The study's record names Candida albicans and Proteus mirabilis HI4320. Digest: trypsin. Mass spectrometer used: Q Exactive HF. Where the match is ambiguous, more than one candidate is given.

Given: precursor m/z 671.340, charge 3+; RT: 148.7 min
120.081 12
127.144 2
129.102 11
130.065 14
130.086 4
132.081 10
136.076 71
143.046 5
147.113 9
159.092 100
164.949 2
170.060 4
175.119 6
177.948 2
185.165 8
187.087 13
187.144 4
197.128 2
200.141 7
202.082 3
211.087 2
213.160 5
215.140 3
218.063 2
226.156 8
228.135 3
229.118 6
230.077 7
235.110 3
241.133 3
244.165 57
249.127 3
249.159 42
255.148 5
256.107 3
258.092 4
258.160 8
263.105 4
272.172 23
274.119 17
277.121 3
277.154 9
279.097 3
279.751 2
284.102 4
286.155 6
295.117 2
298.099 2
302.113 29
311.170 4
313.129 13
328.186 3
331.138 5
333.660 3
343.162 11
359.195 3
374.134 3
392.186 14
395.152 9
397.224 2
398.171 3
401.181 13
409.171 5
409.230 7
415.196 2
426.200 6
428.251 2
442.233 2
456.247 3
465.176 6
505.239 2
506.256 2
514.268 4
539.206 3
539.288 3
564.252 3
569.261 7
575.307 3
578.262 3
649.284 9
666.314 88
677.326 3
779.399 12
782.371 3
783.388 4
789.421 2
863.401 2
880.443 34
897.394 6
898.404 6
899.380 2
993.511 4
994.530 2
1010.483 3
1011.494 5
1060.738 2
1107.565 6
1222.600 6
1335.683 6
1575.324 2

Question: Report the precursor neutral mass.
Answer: 2010.998 Da, from (m/z − 1.00728) × 3.

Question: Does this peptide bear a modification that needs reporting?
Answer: Yes. Modification list: carbamidomethylation on C13.

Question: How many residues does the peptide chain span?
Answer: It has 16 residues.

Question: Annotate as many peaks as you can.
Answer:
175.119,y(1)
272.172,y(2)
409.230,y(3)
569.261,y(4)
666.314,y(5)
333.660,y(5)(2+)
779.399,y(6)
880.443,y(7)
1107.565,y(9)
1222.600,y(10)
1335.683,y(11)
277.154,b(2)
392.186,b(3)
578.262,b(4)
677.326,b(5)
255.148,y(2)-NH3
649.284,y(5)-NH3
249.159,a(2)
185.165,internal VL-CO
187.144,internal IT-CO
197.128,internal IT-H2O
200.141,internal NI-CO
202.082,internal DN-CO
213.160,internal VL
215.140,internal IT
228.135,internal NI
229.118,internal LD
230.077,internal DN
258.092,internal PC(+57.02)
258.160,internal WV-CO
274.119,internal DW-CO
279.097,internal YD
286.155,internal WV
298.099,internal C(+57.02)H
302.113,internal DW
328.186,internal VLD
343.162,internal LDN
395.152,internal PC(+57.02)H
401.181,internal DWV
442.233,internal VLDN
456.247,internal LDNI
465.176,internal YDW
514.268,internal DWVL
136.076,immonium Y
159.092,immonium W

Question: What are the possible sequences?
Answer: LYDWVLDNITIPC(+57.02)HPR
Probability correct: 99%
Further peaks fit a co-eluting peptide: GSWLDFEFDPK (2+, m/z 670.81): y(1) 147.113, y(2) 244.165, b(3) 331.138, y(3) 359.195, y(6) 782.371, y(7) 897.394, y(8) 1010.483